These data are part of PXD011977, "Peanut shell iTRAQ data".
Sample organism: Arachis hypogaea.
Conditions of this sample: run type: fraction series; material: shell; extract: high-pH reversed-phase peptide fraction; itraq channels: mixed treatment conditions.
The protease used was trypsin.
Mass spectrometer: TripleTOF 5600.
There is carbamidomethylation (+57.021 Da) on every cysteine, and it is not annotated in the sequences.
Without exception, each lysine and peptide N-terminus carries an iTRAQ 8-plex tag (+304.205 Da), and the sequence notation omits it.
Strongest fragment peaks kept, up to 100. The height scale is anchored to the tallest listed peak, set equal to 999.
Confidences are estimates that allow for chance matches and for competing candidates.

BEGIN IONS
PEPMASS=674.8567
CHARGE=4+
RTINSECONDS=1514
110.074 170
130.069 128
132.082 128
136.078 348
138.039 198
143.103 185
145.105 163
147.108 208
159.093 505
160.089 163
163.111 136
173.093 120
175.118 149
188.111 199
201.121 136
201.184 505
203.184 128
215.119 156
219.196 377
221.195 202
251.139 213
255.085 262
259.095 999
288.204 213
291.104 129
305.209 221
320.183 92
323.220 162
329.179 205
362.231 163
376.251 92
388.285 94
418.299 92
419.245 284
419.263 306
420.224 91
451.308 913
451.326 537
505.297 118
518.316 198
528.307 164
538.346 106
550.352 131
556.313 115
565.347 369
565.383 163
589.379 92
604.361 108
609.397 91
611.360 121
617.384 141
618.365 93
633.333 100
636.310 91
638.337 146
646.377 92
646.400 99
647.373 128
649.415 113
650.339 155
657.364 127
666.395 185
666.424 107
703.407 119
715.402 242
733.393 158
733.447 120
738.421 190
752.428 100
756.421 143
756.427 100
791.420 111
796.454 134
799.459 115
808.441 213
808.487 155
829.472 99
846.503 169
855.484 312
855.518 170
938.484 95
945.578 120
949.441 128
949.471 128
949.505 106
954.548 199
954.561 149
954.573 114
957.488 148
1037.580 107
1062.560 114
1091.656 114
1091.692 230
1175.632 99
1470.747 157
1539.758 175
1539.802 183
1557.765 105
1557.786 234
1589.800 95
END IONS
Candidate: NHTVVVTEDGNSLAFGWNK (confidence 99%)
Elemental formula: C106[13C]14H186N32[15N]2O36; Precursor mass error: -7.5 ppm; Share of listed intensity explained: 23%; Bond coverage: 11 of 18; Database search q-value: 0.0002; Precursor neutral mass: 2695.398 Da; Order not fixed by the main ion series: E8-D9, G10-N11, L13-N18
Fragment ions: 451.33 y1, 159.09 imm. W, 855.48 b5, 419.26 b1, 419.25 b5-18^2+, 1557.79 b12, 329.18 b3^2+, 738.42 b4-18, 1539.76 b12-18, 110.07 imm. H, 528.31 b7^2+, 1470.75 b11, 650.34 b9^2+, 657.36 b3, 556.31 b2, 954.57 b6, 1062.56 y17-17^2+, 791.42 y4-17, 756.43 b4, 320.18 b3-18^2+